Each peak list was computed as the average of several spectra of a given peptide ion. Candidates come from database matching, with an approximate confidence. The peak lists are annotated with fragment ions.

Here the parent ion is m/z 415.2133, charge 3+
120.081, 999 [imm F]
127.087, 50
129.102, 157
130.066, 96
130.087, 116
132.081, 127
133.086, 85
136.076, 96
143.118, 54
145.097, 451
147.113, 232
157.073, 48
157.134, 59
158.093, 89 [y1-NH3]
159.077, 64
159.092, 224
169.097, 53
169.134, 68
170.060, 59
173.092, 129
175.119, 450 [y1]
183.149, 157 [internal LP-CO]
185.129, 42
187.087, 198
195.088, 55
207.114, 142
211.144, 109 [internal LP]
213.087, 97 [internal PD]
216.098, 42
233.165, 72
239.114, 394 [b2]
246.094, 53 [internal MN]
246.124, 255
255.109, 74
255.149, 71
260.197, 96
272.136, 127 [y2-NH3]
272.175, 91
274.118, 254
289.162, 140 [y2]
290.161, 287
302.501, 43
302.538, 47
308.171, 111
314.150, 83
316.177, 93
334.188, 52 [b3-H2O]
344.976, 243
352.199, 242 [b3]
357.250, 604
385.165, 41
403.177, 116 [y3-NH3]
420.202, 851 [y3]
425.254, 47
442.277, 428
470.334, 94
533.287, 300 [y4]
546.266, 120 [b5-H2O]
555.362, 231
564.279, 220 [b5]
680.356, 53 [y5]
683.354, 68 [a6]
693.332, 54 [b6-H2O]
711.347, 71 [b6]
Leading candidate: HTLPDFIMNR (0.99)
PTMs: none; Formula: C55H86N16O15S; Source protein: Aconitate hydratase B (acnB, P36683); Protein positions: 458-467; Order not fixed by the main ion series: H1-T2, P4-D5

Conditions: In terms of species, the sample is from Escherichia coli. Method used for fragmentation: HCD.